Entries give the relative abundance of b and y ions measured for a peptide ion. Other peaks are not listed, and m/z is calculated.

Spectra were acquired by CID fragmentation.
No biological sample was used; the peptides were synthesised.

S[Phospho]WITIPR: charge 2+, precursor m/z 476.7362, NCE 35
175.119 40 y1
243.655 20 y4^2+
272.172 899 y2
354.085 110 b2
385.256 320 y3
393.237 20 y6^2+
467.169 999 b3
486.303 839 y4
568.217 140 b4
599.388 240 y5
681.301 250 b5
778.354 10 b6
785.467 20 y6

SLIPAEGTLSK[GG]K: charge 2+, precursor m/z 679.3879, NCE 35
201.123 20 b2
314.207 40 b3
476.283 20 y3
522.788 999 y9^2+
579.330 180 y10^2+
589.367 10 y4
611.340 20 b6
690.414 10 y5
747.436 50 y6
876.479 30 y7
947.516 20 y8
1044.568 400 y9

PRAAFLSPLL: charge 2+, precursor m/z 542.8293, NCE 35
245.186 40 y2
254.161 20 b2
342.239 739 y3
396.235 50 b4
420.740 420 b8^2+
429.271 370 y4
477.282 999 b9^2+
656.388 430 b6
689.423 30 y6
743.420 999 b7
840.473 40 b8
953.557 110 b9

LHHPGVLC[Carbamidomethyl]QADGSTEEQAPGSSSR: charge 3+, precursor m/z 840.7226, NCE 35
251.150 10 b2
349.183 10 y3
388.209 40 b3
436.215 10 y4
493.237 30 y5
521.766 20 b9^2+
557.285 40 b10^2+
590.289 719 y6
614.798 140 b11^2+
641.352 20 b6
643.309 50 b12^2+
661.326 250 y7
686.825 90 b13^2+
737.349 60 b14^2+
754.436 40 b7
789.385 130 y8
801.870 180 b15^2+
803.851 10 y16^2+
866.391 190 b16^2+
883.866 10 y17^2+
914.466 20 b8
918.428 120 y9
930.421 340 b17^2+
940.408 10 y18^2+
965.939 999 b18^2+
1014.466 30 b19^2+
1042.525 20 b9
1047.470 70 y10
1066.979 110 y21^2+
1086.492 40 b21^2+
1113.562 30 b10
1130.008 20 b22^2+
1135.509 30 y22^2+
1148.518 60 y11
1173.524 10 b23^2+
1228.589 30 b11
1235.550 20 y12
1292.571 60 y13
1372.643 10 b13
1407.598 20 y14

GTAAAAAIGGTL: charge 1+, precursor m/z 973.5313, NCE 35
443.225 14 b6
460.277 56 y5
514.262 211 b7
531.314 141 y6
602.351 56 y7
627.346 563 b8
673.388 56 y8
684.367 253 b9
741.389 239 b10
744.425 42 y9
815.462 56 y10
842.437 999 b11

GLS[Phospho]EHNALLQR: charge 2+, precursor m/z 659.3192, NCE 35
303.178 140 y2
416.262 460 y3
426.246 90 y7^2+
490.767 999 y8^2+
508.234 30 b9^2+
529.346 230 y4
574.266 470 y9^2+
600.383 330 y5
604.213 140 b5
630.808 190 y10^2+
714.426 420 y6
718.256 30 b6
789.293 50 b7
851.485 360 y7
902.377 90 b8
980.527 380 y8
1015.461 50 b9
1143.519 20 b10

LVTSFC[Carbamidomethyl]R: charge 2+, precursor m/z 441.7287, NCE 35
213.160 320 b2
314.207 60 b3
335.150 60 y2
401.239 20 b4
482.218 60 y3
569.250 90 y4
670.298 999 y5
769.366 20 y6

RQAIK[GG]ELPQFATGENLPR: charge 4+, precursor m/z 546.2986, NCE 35
175.119 30 y1
235.148 10 b4^2+
250.153 100 y4^2+
272.172 480 y2
285.167 40 b2
314.674 20 y5^2+
343.185 130 y6^2+
356.204 250 b3
385.256 310 y3
393.709 320 y7^2+
420.738 170 b6^2+
429.227 80 y8^2+
442.582 260 b10^3+
466.261 579 b11^3+
469.288 440 b4
477.280 999 b7^2+
499.299 609 y4
499.944 659 b12^3+
502.762 50 y9^2+
518.951 100 b13^3+
525.806 40 b8^2+
561.965 160 b14^3+
566.791 40 y10^2+
571.969 50 y14^3+
589.836 270 b9^2+
599.980 160 b15^3+
609.664 120 y15^3+
615.317 300 y11^2+
628.341 200 y5
633.343 60 y16^3+
637.674 519 b16^3+
663.370 490 b10^2+
670.025 40 b17^3+
671.859 40 y12^2+
676.029 10 y17^3+
685.363 360 y6
698.888 410 b11^2+
711.426 30 b5
736.381 20 y13^2+
749.412 519 b12^2+
777.923 170 b13^2+
786.410 270 y7
840.469 40 b6
842.444 200 b14^2+
857.448 170 y8
899.466 260 b15^2+
953.553 30 b7
956.008 10 b16^2+

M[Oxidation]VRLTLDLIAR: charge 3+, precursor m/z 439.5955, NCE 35
175.119 63 y1
180.124 32 y3^2+
202.110 21 b3^2+
236.666 126 y4^2+
246.156 484 y2
247.111 95 b2
258.652 21 b4^2+
294.179 116 y5^2+
309.176 168 b5^2+
350.721 179 y6^2+
359.240 999 y3
365.718 252 b6^2+
401.245 84 y7^2+
403.212 63 b3
423.231 704 b7^2+
457.787 74 y8^2+
472.324 421 y4
479.773 610 b8^2+
516.296 63 b4
536.315 315 b9^2+
571.834 53 b10^2+
585.372 74 y10^2+
587.351 673 y5
617.344 273 b5
700.435 74 y6
730.428 189 b6
845.455 221 b7
958.539 84 b8

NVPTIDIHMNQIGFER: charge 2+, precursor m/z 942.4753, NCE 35
508.251 40 y4
621.336 20 y5
622.814 20 y10^2+
680.327 10 y11^2+
736.869 20 y12^2+
749.394 20 y6
753.414 10 b7
835.920 999 y14^2+
863.437 60 y7
885.454 30 y15^2+
890.473 40 b8
994.477 90 y8
1021.514 20 b9
1131.536 150 y9
1244.620 80 y10
1263.615 10 b11
1359.647 80 y11
1376.699 20 b12
1670.832 50 y14